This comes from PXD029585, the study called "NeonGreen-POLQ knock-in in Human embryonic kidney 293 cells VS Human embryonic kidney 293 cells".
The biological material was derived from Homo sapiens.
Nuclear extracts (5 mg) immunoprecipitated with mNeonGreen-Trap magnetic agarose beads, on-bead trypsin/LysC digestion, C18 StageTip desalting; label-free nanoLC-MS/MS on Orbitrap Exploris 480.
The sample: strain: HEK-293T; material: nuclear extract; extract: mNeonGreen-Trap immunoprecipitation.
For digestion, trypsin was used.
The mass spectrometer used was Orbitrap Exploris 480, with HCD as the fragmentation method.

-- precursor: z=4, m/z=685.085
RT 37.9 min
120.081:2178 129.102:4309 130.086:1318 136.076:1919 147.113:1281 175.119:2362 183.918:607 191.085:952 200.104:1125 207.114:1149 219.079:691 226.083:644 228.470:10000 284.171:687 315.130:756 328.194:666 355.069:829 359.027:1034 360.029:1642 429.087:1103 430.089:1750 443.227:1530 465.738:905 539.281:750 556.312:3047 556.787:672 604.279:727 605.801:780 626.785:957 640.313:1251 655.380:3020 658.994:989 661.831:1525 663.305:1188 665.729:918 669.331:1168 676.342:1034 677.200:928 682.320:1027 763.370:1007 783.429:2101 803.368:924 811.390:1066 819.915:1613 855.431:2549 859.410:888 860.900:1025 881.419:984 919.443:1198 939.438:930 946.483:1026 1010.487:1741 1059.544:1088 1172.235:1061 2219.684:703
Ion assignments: 129.10 [y1-H2O], 130.09 [y1-NH3], 147.11 [y1], 284.17 [y2], 315.13 [int ENA], 328.19 [b6++], 443.23 [b4], 465.74 [b8++], 539.28 [b5-NH3], 556.31 [b5], 655.38 [b6], 661.83 [y12++], 783.43 [b7], 811.39 [y15++], 855.43 [b16-H2O++], 939.44 [y8], 946.48 [y9-CH4SO], 1010.49 [y9]
Candidates:
- KENALVQM[Oxidation]ADGNQAQLAM[Oxidation]SHLNGHK, 0.90
Calculated mass: 2736.3072 Da; Matched intensity: 37%; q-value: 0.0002; Protein: Polypyrimidine tract-binding protein 1 (PTBP1, P26599)